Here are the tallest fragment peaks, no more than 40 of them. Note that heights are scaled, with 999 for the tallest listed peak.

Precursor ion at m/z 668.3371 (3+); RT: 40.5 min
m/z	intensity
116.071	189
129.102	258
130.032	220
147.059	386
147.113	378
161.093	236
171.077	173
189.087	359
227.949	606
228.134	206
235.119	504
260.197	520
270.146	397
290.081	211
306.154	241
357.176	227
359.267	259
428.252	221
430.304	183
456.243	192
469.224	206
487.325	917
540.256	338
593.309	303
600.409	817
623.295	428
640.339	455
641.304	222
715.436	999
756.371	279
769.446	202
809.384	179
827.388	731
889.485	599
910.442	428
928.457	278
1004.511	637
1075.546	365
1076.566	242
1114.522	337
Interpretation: STVPHAYATADC(pam)DLGAVLK [strong]
PTMs: propionamide on C12 | Elemental formula: C87H139N23O29S | Intensity explained: 73% | Protein match: Pyruvate dehydrogenase protein X component, mitochondrial (Pdhx, Q8BKZ9) | Taxon: Mus musculus | Precursor neutral mass: 2001.989 Da | Order taken from the database: S1-T2, V3-A6, A8-T9
Fragment assignments: 715.436 y7, 487.325 y5, 600.409 y6, 1004.511 y9, 889.485 y8, 260.197 y2, 235.119 internal PH, 910.442 b9-H2O, 270.146 b3-H2O, 147.113 y1, 1075.546 y10, 189.087 b2, 540.256 internal PHAYA, 1114.522 b11, 593.309 b6, 756.371 b7, 928.457 b9, 359.267 y3, 129.102 y1-H2O, 306.154 internal PHA, 161.093 a2, 357.176 internal DLGA, 641.304 internal PHAYAT, 290.081 internal DC(pam), 228.134 internal GAV, 469.224 internal PHAY, 430.304 y4, 171.077 b2-H2O

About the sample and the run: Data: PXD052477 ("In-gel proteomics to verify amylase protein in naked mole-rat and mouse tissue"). The study's record names Mus musculus and Heterocephalus glaber. Tissue homogenized in RIPA, SDS-PAGE, gel bands (22-65 kDa) excised, reduced, alkylated, trypsin digested, StageTip cleanup; nanoLC C18 on Orbitrap Exploris 480 with FAIMS (-40/-60 V), DDA top 12. The sample: extract: in-gel tryptic digest. Cleavage enzyme: trypsin. The peptide ions were fragmented by HCD; the mass spectrometer was Orbitrap Exploris 480.